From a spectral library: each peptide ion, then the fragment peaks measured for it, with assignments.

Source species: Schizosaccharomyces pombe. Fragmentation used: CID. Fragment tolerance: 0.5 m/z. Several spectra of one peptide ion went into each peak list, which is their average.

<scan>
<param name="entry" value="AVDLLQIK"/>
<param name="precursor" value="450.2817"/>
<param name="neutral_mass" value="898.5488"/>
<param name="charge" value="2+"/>
<peaks>
<p mz="143.1" int="8" ion="a2"/>
<p mz="158.0" int="3"/>
<p mz="171.1" int="13" ion="b2"/>
<p mz="175.0" int="6"/>
<p mz="201.3" int="4"/>
<p mz="242.0" int="3"/>
<p mz="260.3" int="15" ion="y2"/>
<p mz="285.2" int="4"/>
<p mz="286.2" int="8" ion="b3"/>
<p mz="288.3" int="3"/>
<p mz="342.9" int="3"/>
<p mz="349.9" int="3"/>
<p mz="371.3" int="3"/>
<p mz="383.4" int="5"/>
<p mz="388.3" int="11" ion="y3"/>
<p mz="393.2" int="8"/>
<p mz="399.3" int="8" ion="b4"/>
<p mz="404.5" int="3"/>
<p mz="406.7" int="3"/>
<p mz="411.9" int="5"/>
<p mz="414.2" int="3"/>
<p mz="418.7" int="4"/>
<p mz="420.2" int="5"/>
<p mz="422.1" int="4"/>
<p mz="427.6" int="8"/>
<p mz="428.8" int="8"/>
<p mz="432.1" int="23"/>
<p mz="433.1" int="7"/>
<p mz="434.3" int="4"/>
<p mz="435.2" int="7"/>
<p mz="435.9" int="5"/>
<p mz="437.8" int="10"/>
<p mz="438.8" int="4"/>
<p mz="441.3" int="86" ion="precursor-H2O++"/>
<p mz="441.7" int="16"/>
<p mz="443.7" int="17"/>
<p mz="444.2" int="3"/>
<p mz="462.1" int="4"/>
<p mz="489.6" int="4"/>
<p mz="501.4" int="17" ion="y4"/>
<p mz="509.5" int="5"/>
<p mz="512.2" int="11"/>
<p mz="515.5" int="3"/>
<p mz="532.3" int="3"/>
<p mz="540.4" int="3"/>
<p mz="551.0" int="3"/>
<p mz="560.3" int="8"/>
<p mz="562.1" int="3"/>
<p mz="581.6" int="3"/>
<p mz="583.2" int="3"/>
<p mz="584.5" int="4"/>
<p mz="587.4" int="3"/>
<p mz="614.5" int="10" ion="y5"/>
<p mz="617.5" int="4"/>
<p mz="618.3" int="4"/>
<p mz="639.4" int="21"/>
<p mz="640.4" int="8"/>
<p mz="684.4" int="2"/>
<p mz="709.5" int="3"/>
<p mz="729.4" int="100" ion="y6"/>
<p mz="730.5" int="8" ion="y6 13C"/>
<p mz="752.9" int="3"/>
<p mz="753.5" int="8" ion="b7"/>
<p mz="801.4" int="7"/>
</peaks>
</scan>
How sure: almost certain

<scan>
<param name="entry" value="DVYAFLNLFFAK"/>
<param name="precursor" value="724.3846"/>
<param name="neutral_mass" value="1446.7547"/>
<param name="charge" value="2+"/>
<peaks>
<p mz="218.2" int="5" ion="y2"/>
<p mz="361.5" int="4"/>
<p mz="365.2" int="75" ion="y3"/>
<p mz="378.0" int="10"/>
<p mz="431.6" int="4"/>
<p mz="449.2" int="18" ion="b4"/>
<p mz="481.1" int="5"/>
<p mz="500.2" int="3" ion="y8++"/>
<p mz="512.3" int="74" ion="y4"/>
<p mz="546.6" int="5"/>
<p mz="549.5" int="3"/>
<p mz="551.3" int="6"/>
<p mz="568.2" int="6" ion="a5"/>
<p mz="578.1" int="6" ion="b5-H2O"/>
<p mz="592.2" int="10"/>
<p mz="593.6" int="8"/>
<p mz="596.3" int="25" ion="b5"/>
<p mz="610.8" int="4"/>
<p mz="617.3" int="47" ion="y10++"/>
<p mz="619.3" int="6"/>
<p mz="625.4" int="15" ion="y5"/>
<p mz="627.3" int="5"/>
<p mz="633.8" int="5"/>
<p mz="659.5" int="7"/>
<p mz="664.2" int="5"/>
<p mz="678.2" int="11"/>
<p mz="681.1" int="11"/>
<p mz="682.0" int="9"/>
<p mz="688.2" int="12"/>
<p mz="691.4" int="11" ion="b6-H2O"/>
<p mz="693.7" int="9"/>
<p mz="706.3" int="46"/>
<p mz="707.3" int="27"/>
<p mz="709.0" int="46"/>
<p mz="739.4" int="31" ion="y6"/>
<p mz="750.5" int="9"/>
<p mz="823.6" int="9"/>
<p mz="835.3" int="4"/>
<p mz="852.5" int="44" ion="y7"/>
<p mz="853.4" int="15" ion="y7 13C"/>
<p mz="869.4" int="11"/>
<p mz="901.1" int="3"/>
<p mz="919.4" int="19" ion="b8-NH3"/>
<p mz="920.2" int="5"/>
<p mz="923.8" int="5"/>
<p mz="936.4" int="63" ion="b8"/>
<p mz="937.3" int="10" ion="b8 13C"/>
<p mz="951.6" int="4"/>
<p mz="970.4" int="4"/>
<p mz="999.6" int="54" ion="y8"/>
<p mz="1000.5" int="9" ion="y8 13C"/>
<p mz="1048.3" int="6"/>
<p mz="1066.2" int="25"/>
<p mz="1070.6" int="25" ion="y9"/>
<p mz="1083.4" int="100" ion="b9"/>
<p mz="1084.5" int="24" ion="b9 13C"/>
<p mz="1168.0" int="7"/>
<p mz="1213.6" int="9" ion="b10-NH3"/>
<p mz="1230.6" int="24" ion="b10"/>
<p mz="1231.9" int="4"/>
<p mz="1233.6" int="16" ion="y10"/>
<p mz="1284.3" int="6"/>
<p mz="1301.4" int="28"/>
<p mz="1302.6" int="9"/>
</peaks>
</scan>
How sure: almost certain

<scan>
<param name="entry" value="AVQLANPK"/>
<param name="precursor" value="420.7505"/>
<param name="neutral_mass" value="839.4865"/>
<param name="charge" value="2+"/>
<peaks>
<p mz="143.0" int="14" ion="a2"/>
<p mz="171.0" int="20" ion="b2"/>
<p mz="226.2" int="4" ion="y2-H2O"/>
<p mz="228.2" int="4"/>
<p mz="244.1" int="24" ion="y2"/>
<p mz="274.3" int="4"/>
<p mz="296.0" int="4"/>
<p mz="299.2" int="27" ion="b3"/>
<p mz="305.3" int="3"/>
<p mz="306.8" int="3"/>
<p mz="326.8" int="77"/>
<p mz="333.5" int="3"/>
<p mz="335.7" int="92" ion="y6++"/>
<p mz="342.0" int="4"/>
<p mz="348.2" int="4"/>
<p mz="357.2" int="7"/>
<p mz="358.2" int="36" ion="y3"/>
<p mz="359.3" int="4" ion="y3 13C"/>
<p mz="363.9" int="4"/>
<p mz="378.4" int="3"/>
<p mz="380.0" int="6"/>
<p mz="384.3" int="7"/>
<p mz="385.4" int="10" ion="y7++"/>
<p mz="386.2" int="4"/>
<p mz="388.0" int="3"/>
<p mz="390.0" int="11"/>
<p mz="391.2" int="4"/>
<p mz="393.6" int="4"/>
<p mz="394.7" int="5"/>
<p mz="395.2" int="4" ion="b4-NH3"/>
<p mz="429.3" int="22" ion="y4"/>
<p mz="450.3" int="6"/>
<p mz="458.0" int="4"/>
<p mz="466.2" int="5"/>
<p mz="476.4" int="4"/>
<p mz="481.9" int="3"/>
<p mz="483.4" int="24" ion="b5"/>
<p mz="488.3" int="21"/>
<p mz="492.4" int="4"/>
<p mz="494.2" int="5"/>
<p mz="495.2" int="5"/>
<p mz="499.6" int="3"/>
<p mz="509.3" int="3"/>
<p mz="516.7" int="5"/>
<p mz="523.0" int="3"/>
<p mz="540.5" int="4"/>
<p mz="542.4" int="73" ion="y5"/>
<p mz="543.4" int="9" ion="y5 13C"/>
<p mz="548.9" int="4"/>
<p mz="551.2" int="3"/>
<p mz="558.1" int="4"/>
<p mz="563.3" int="30"/>
<p mz="566.7" int="6"/>
<p mz="567.3" int="4"/>
<p mz="567.8" int="3"/>
<p mz="580.4" int="5" ion="b6-NH3"/>
<p mz="593.3" int="3"/>
<p mz="597.3" int="15" ion="b6"/>
<p mz="606.3" int="9"/>
<p mz="614.5" int="5"/>
<p mz="639.3" int="4"/>
<p mz="653.4" int="8" ion="y6-NH3"/>
<p mz="670.4" int="100" ion="y6"/>
<p mz="671.4" int="18" ion="y6 13C"/>
</peaks>
</scan>
How sure: almost certain

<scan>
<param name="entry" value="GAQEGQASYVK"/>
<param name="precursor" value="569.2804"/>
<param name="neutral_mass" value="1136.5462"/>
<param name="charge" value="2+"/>
<peaks>
<p mz="193.0" int="4"/>
<p mz="246.2" int="12" ion="y2"/>
<p mz="258.1" int="11"/>
<p mz="386.2" int="13" ion="b4"/>
<p mz="399.3" int="7"/>
<p mz="409.2" int="29" ion="y3"/>
<p mz="464.2" int="7"/>
<p mz="476.2" int="5"/>
<p mz="487.7" int="7"/>
<p mz="489.4" int="5"/>
<p mz="496.3" int="60" ion="y4"/>
<p mz="497.3" int="16" ion="y4 13C"/>
<p mz="498.0" int="4"/>
<p mz="505.3" int="65" ion="y9++"/>
<p mz="507.8" int="4"/>
<p mz="513.3" int="4"/>
<p mz="516.2" int="8"/>
<p mz="516.8" int="13"/>
<p mz="520.1" int="21"/>
<p mz="520.9" int="5"/>
<p mz="525.2" int="7"/>
<p mz="527.9" int="12"/>
<p mz="532.4" int="7"/>
<p mz="534.0" int="17"/>
<p mz="534.3" int="14"/>
<p mz="535.1" int="4"/>
<p mz="536.3" int="16"/>
<p mz="537.1" int="4"/>
<p mz="538.2" int="15"/>
<p mz="542.5" int="15"/>
<p mz="543.3" int="6"/>
<p mz="544.4" int="5"/>
<p mz="546.9" int="6"/>
<p mz="547.7" int="8"/>
<p mz="549.2" int="8"/>
<p mz="551.1" int="68"/>
<p mz="552.1" int="22"/>
<p mz="554.5" int="10"/>
<p mz="560.2" int="100" ion="precursor-H2O++"/>
<p mz="561.3" int="21"/>
<p mz="624.2" int="5" ion="b7-H2O"/>
<p mz="625.3" int="8" ion="b7-NH3"/>
<p mz="642.3" int="19" ion="b7"/>
<p mz="643.2" int="5" ion="b7 13C"/>
<p mz="669.7" int="5"/>
<p mz="695.6" int="10"/>
<p mz="711.3" int="6" ion="b8-H2O"/>
<p mz="712.6" int="6"/>
<p mz="729.3" int="13" ion="b8"/>
<p mz="730.2" int="6" ion="b8 13C"/>
<p mz="735.1" int="5"/>
<p mz="752.4" int="64" ion="y7"/>
<p mz="753.5" int="14" ion="y7 13C"/>
<p mz="762.9" int="4"/>
<p mz="829.4" int="4"/>
<p mz="874.4" int="5" ion="b9-H2O"/>
<p mz="875.3" int="7" ion="b9-NH3"/>
<p mz="881.4" int="52" ion="y8"/>
<p mz="882.5" int="11" ion="y8 13C"/>
<p mz="892.4" int="13" ion="b9"/>
<p mz="973.5" int="10" ion="b10-H2O"/>
<p mz="974.5" int="9"/>
<p mz="991.4" int="37" ion="b10"/>
<p mz="992.5" int="13"/>
</peaks>
</scan>
How sure: almost certain

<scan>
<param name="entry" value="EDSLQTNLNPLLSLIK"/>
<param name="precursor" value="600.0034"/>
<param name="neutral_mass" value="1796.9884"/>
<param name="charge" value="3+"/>
<peaks>
<p mz="260.1" int="5" ion="y2"/>
<p mz="373.3" int="8" ion="y3"/>
<p mz="392.5" int="24" ion="y7++"/>
<p mz="409.3" int="6"/>
<p mz="427.0" int="11" ion="b4-H2O"/>
<p mz="433.5" int="5"/>
<p mz="449.4" int="11" ion="y8++"/>
<p mz="451.3" int="15" ion="b8++"/>
<p mz="458.3" int="6"/>
<p mz="460.5" int="5"/>
<p mz="468.2" int="5"/>
<p mz="481.8" int="6"/>
<p mz="490.7" int="33"/>
<p mz="499.2" int="14" ion="b9-H2O++"/>
<p mz="505.9" int="8" ion="y9++"/>
<p mz="508.3" int="9" ion="b9++"/>
<p mz="510.2" int="5"/>
<p mz="537.3" int="8"/>
<p mz="538.0" int="15"/>
<p mz="544.9" int="8"/>
<p mz="547.6" int="23" ion="b10-H2O++"/>
<p mz="552.2" int="6"/>
<p mz="554.1" int="12"/>
<p mz="555.2" int="21" ion="b5-H2O or y5-H2O"/>
<p mz="556.5" int="9"/>
<p mz="563.1" int="12" ion="y10++"/>
<p mz="564.8" int="6"/>
<p mz="570.3" int="8"/>
<p mz="573.3" int="35" ion="y5"/>
<p mz="574.0" int="6"/>
<p mz="580.1" int="5"/>
<p mz="582.4" int="100"/>
<p mz="583.3" int="22"/>
<p mz="588.5" int="86"/>
<p mz="591.2" int="33"/>
<p mz="592.4" int="5"/>
<p mz="604.8" int="8"/>
<p mz="606.0" int="5"/>
<p mz="610.7" int="13"/>
<p mz="613.7" int="43" ion="y11++ or b11++"/>
<p mz="614.4" int="7"/>
<p mz="669.2" int="22"/>
<p mz="675.4" int="6"/>
<p mz="682.4" int="7"/>
<p mz="686.6" int="7" ion="y6"/>
<p mz="706.9" int="7"/>
<p mz="722.5" int="7"/>
<p mz="723.7" int="6"/>
<p mz="745.1" int="5"/>
<p mz="751.8" int="13"/>
<p mz="754.2" int="6"/>
<p mz="761.1" int="7"/>
<p mz="770.0" int="8" ion="b14++"/>
<p mz="776.5" int="5"/>
<p mz="778.1" int="5"/>
<p mz="783.4" int="60" ion="y7"/>
<p mz="784.6" int="34" ion="y7 13C"/>
<p mz="788.1" int="17" ion="b7"/>
<p mz="789.0" int="8" ion="b7 13C"/>
<p mz="797.5" int="5"/>
<p mz="826.7" int="13" ion="b15++"/>
<p mz="852.3" int="7"/>
<p mz="897.6" int="17" ion="y8"/>
<p mz="1015.3" int="5" ion="b9"/>
</peaks>
</scan>
How sure: almost certain